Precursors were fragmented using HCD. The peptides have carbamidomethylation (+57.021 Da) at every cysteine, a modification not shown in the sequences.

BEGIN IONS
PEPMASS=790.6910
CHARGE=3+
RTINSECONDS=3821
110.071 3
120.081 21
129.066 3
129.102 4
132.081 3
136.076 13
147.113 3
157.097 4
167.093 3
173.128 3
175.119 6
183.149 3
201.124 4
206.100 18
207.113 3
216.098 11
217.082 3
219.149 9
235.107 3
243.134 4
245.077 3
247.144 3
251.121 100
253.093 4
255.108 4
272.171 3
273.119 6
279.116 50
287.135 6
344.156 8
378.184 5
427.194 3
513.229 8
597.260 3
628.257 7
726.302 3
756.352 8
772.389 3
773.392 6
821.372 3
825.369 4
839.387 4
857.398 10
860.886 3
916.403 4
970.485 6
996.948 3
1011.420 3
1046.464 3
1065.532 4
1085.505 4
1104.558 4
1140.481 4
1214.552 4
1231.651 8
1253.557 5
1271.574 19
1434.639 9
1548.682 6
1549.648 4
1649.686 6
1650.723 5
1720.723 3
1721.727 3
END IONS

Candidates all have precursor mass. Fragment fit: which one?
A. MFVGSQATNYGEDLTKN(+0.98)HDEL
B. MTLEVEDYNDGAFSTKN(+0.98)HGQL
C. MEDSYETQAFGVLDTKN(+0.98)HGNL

A fits best. Counting the matched b and y ions gives 15 for A, 0 for B and 0 for C.

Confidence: 99%
Explained peaks: 251.12 is a2, 279.12 is b2, 120.08 is F immonium, 1271.57 is y11, 136.08 is Y immonium, 216.10 is int(SQ), 857.40 is y7, 1434.64 is y12, 219.15 is int(FV-CO), 344.16 is int(GSQA), 756.35 is y6, 513.23 is y4, 628.26 is y5, 1548.68 is y13, 273.12 is int(GSQ), 287.14 is int(SQA), 970.49 is y8, 378.18 is b3, 1253.56 is y11-H2O, 129.10 is int(VG-CO), 916.40 is y16-NH3(2+), 243.13 is y2-H2O, 253.09 is int(N(+0.98)H), 255.11 is int(GSQ-H2O), 1085.51 is y9, 157.10 is int(VG), 1214.55 is y10, 839.39 is y7-H2O, 825.37 is y14(2+), 245.08 is int(ED), 996.95 is y18(2+), 247.14 is int(FV), 860.89 is y15(2+), 217.08 is int(ED-CO), 110.07 is H immonium